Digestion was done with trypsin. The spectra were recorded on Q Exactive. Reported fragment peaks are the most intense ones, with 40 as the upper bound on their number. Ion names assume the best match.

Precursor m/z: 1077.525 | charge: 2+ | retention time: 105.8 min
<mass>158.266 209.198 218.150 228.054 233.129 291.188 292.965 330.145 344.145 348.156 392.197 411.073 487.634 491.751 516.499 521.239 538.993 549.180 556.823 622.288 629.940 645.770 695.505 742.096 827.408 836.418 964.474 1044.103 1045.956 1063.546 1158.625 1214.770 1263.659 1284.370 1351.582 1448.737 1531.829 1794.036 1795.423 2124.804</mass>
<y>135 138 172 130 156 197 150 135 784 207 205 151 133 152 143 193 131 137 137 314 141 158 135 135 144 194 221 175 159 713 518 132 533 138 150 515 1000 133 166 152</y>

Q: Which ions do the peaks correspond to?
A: 218.150 y2 +AK, 392.197 y4 +AC, 521.239 y5 +E, 622.288 y6 +T, 836.418 y8 +TL, 964.474 y9 +Q, 1063.546 y10 +V, 1263.659 y12 +SI, 1448.737 y14 +NA, 344.145 b3 +DDL, 1158.625 y11-H2O

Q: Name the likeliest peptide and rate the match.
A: DDLFNTNASIVQTLTEACAK (0.99)

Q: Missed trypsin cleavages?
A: It has none.